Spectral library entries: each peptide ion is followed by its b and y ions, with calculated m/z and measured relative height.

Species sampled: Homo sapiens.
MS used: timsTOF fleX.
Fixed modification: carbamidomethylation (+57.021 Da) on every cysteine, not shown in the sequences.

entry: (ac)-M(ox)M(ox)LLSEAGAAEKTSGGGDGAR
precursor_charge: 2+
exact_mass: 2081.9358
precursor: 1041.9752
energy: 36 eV
#ProductMz | rel_int | assignment
246.156 | 707 | y2
650.289 | 268 | b5
676.301 | 475 | y8
850.369 | 621 | b7
905.444 | 999 | y10
1034.486 | 524 | y11
$$$$

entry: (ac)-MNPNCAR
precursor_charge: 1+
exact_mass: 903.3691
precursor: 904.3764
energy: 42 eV
#ProductMz | rel_int | assignment
288.101 | 698 | b2
385.154 | 289 | b3
406.187 | 999 | y3
617.282 | 108 | y5
$$$$

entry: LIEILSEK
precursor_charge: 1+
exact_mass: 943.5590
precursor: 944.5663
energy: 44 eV
#ProductMz | rel_int | assignment
227.175 | 548 | b2
363.187 | 596 | y3
469.302 | 644 | b4
476.271 | 741 | y4
589.356 | 999 | y5
669.418 | 467 | b6
798.461 | 330 | b7
$$$$

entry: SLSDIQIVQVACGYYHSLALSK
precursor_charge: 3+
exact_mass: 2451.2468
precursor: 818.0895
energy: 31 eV
#ProductMz | rel_int | assignment
403.182 | 999 | b4
516.266 | 225 | b5
541.287 | 478 | y9 2+
618.382 | 192 | y6
644.325 | 263 | b6
649.814 | 450 | y11 2+
685.332 | 423 | y12 2+
734.866 | 467 | y13 2+
755.441 | 159 | y7
757.409 | 335 | b7
798.896 | 527 | y14 2+
848.430 | 450 | y15 2+
856.477 | 296 | b8
904.972 | 335 | y16 2+
917.943 | 49 | b16 2+
969.001 | 577 | y17 2+
984.536 | 143 | b9
1025.543 | 274 | y18 2+
1083.057 | 209 | y19 2+
1126.573 | 395 | y20 2+
1154.642 | 362 | b11
1534.757 | 110 | b14
$$$$

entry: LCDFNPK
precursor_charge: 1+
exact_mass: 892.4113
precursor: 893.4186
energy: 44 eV
#ProductMz | rel_int | assignment
274.122 | 988 | b2
358.208 | 870 | y3
389.149 | 473 | b3
505.277 | 354 | y4
536.217 | 580 | b4
620.304 | 580 | y5
650.260 | 999 | b5
780.334 | 451 | y6
$$$$

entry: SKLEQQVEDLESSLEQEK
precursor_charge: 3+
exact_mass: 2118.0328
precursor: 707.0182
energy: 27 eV
#ProductMz | rel_int | assignment
276.155 | 301 | y2
329.218 | 397 | b3
458.261 | 375 | b4
471.748 | 420 | b8 2+
529.262 | 693 | b9 2+
531.769 | 522 | y9 2+
533.257 | 988 | y4
586.320 | 318 | b5
589.283 | 460 | y10 2+
646.341 | 653 | y5
650.325 | 630 | b11 2+
653.804 | 551 | y11 2+
693.841 | 238 | b12 2+
714.378 | 545 | b6
733.373 | 999 | y6
737.357 | 500 | b13 2+
793.899 | 460 | b14 2+
813.446 | 244 | b7
820.405 | 590 | y7
922.450 | 340 | b16 2+
942.489 | 403 | b8
949.447 | 465 | y8
986.971 | 449 | b17 2+
1057.516 | 119 | b9
1062.531 | 165 | y9
1177.558 | 233 | y10
1299.643 | 301 | b11
$$$$

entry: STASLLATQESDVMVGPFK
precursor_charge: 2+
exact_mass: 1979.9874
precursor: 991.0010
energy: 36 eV
#ProductMz | rel_int | assignment
391.234 | 196 | y3
448.255 | 906 | y4
460.240 | 999 | b5
547.324 | 690 | y5
573.324 | 628 | b6
644.361 | 999 | b7
678.364 | 752 | y6
745.409 | 463 | b8
777.433 | 494 | y7
873.468 | 433 | b9
892.460 | 93 | y8
979.492 | 474 | y9
1002.510 | 93 | b10
1089.542 | 731 | b11
1108.534 | 566 | y10
1236.593 | 690 | y11
1303.638 | 206 | b13
1337.641 | 93 | y12
1408.678 | 546 | y13
1434.678 | 711 | b14
1521.762 | 360 | y14
1533.746 | 309 | b15
1634.846 | 639 | y15
$$$$